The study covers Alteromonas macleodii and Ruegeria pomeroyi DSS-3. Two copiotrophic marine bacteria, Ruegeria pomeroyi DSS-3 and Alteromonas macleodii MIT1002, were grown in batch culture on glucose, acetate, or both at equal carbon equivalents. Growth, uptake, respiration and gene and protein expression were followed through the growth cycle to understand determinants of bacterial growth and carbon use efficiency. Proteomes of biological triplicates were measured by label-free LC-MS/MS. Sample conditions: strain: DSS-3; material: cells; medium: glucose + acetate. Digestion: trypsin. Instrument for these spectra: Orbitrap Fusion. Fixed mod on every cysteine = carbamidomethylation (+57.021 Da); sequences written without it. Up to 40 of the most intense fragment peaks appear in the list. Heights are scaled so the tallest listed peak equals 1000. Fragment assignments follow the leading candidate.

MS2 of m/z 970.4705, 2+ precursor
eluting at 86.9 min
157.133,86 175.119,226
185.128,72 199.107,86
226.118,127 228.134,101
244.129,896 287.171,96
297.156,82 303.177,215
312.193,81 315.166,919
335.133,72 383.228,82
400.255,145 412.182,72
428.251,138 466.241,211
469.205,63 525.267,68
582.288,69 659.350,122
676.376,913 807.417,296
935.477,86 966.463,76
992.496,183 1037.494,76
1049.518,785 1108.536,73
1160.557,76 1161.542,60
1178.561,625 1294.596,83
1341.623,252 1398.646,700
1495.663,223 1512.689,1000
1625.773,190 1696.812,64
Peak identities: {"y1": 175.119, "y2": 303.177, "y3": 466.241, "y5": 676.376, "y6": 807.417, "y7": 935.477, "y8": 992.496, "y9": 1049.518, "y9++": 525.267, "y10": 1178.561, "y11": 1341.623, "y12": 1398.646, "y13": 1512.689, "y14": 1625.773, "y15": 1696.812, "b3": 244.129, "b4": 315.166, "b5": 428.251, "y5-NH3": 659.350, "y10-H2O": 1160.557, "y10-NH3": 1161.542, "y13-NH3": 1495.663, "b3-H2O": 226.118, "b4-H2O": 297.156, "b7-NH3": 582.288, "a4": 287.171, "a5": 400.255, "int AI-CO": 157.133, "int AI": 185.128, "int IN": 228.134, "int NGY": 335.133}
Sequences that fit:
  SGVAINGYEGGQMPLYQR	0.99
Mods: none; Precursor mass error: +0.3 ppm; Intensity explained: 93%; Bonds covered: 14 of 17; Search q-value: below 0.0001; Source protein: Large ribosomal subunit protein uL15 (rplO, Q5LW38); Location: 42-59; Taxon: Ruegeria pomeroyi; Neutral mass: 1938.926 Da